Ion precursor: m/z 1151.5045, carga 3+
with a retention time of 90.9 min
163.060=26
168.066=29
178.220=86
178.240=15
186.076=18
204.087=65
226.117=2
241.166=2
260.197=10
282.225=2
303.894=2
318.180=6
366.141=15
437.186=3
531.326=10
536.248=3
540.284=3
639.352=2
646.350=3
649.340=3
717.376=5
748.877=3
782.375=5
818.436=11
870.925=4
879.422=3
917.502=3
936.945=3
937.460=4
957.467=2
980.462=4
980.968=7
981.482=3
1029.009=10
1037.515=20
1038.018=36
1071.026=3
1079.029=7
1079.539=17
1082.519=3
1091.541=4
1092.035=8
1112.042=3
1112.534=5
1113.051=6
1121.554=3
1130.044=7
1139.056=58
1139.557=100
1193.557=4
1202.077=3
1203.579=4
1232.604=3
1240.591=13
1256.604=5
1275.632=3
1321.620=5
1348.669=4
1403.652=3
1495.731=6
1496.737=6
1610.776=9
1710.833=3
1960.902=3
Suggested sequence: FGLSYVDFNN[Glycan:HexNAc2Hex6]VTADRDLK
ID confidence: fairly high
Could also be: nothing close
Mods: an N-glycan of composition HexNAc2Hex6 on N10; Formula: C145H226N26O70; Theoretical neutral mass: 3451.4924 Da; Matched intensity: 58%; Order not fixed by the main ion series: F1-L3, S4-D7, F8-N10, R15-D16, L17-K18
Ion assignments:
163.060=26 <none>
168.066=29 <HexNAc-2H2O>
178.220=86 <none>
178.240=15 <none>
186.076=18 <HexNAc-H2O>
204.087=65 <HexNAc>
226.117=2 <none>
241.166=2 <none>
260.197=10 <y2>
282.225=2 <none>
303.894=2 <none>
318.180=6 <b3>
366.141=15 <HexHexNAc>
437.186=3 <none>
531.326=10 <y4>
536.248=3 <none>
540.284=3 <none>
639.352=2 <none>
646.350=3 <y5>
649.340=3 <b6-H2O>
717.376=5 <y6>
748.877=3 <none>
782.375=5 <b7>
818.436=11 <y7>
870.925=4 <none>
879.422=3 <none>
917.502=3 <y8>
936.945=3 <none>
937.460=4 <none>
957.467=2 <none>
980.462=4 <none>
980.968=7 <none>
981.482=3 <none>
1029.009=10 <none>
1037.515=20 <Y0++>
1038.018=36 <Y0++ isotope>
1071.026=3 <none>
1079.029=7 <none>
1079.539=17 <none>
1082.519=3 <none>
1091.541=4 <none>
1092.035=8 <none>
1112.042=3 <none>
1112.534=5 <none>
1113.051=6 <none>
1121.554=3 <none>
1130.044=7 <none>
1139.056=58 <Y1++>
1139.557=100 <Y1++ isotope>
1193.557=4 <none>
1202.077=3 <none>
1203.579=4 <none>
1232.604=3 <none>
1240.591=13 <Y2++>
1256.604=5 <b11>
1275.632=3 <y11-NH3>
1321.620=5 <Y3++>
1348.669=4 <none>
1403.652=3 <none>
1495.731=6 <none>
1496.737=6 <none>
1610.776=9 <none>
1710.833=3 <none>
1960.902=3 <none>

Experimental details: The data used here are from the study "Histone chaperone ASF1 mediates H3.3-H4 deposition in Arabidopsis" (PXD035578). Species: Arabidopsis thaliana. Conditions of this sample: strain: Col-0; method: IP-MS, 140 min gradient, Orbitrap. For digestion, trypsin was used. Method used for fragmentation: HCD.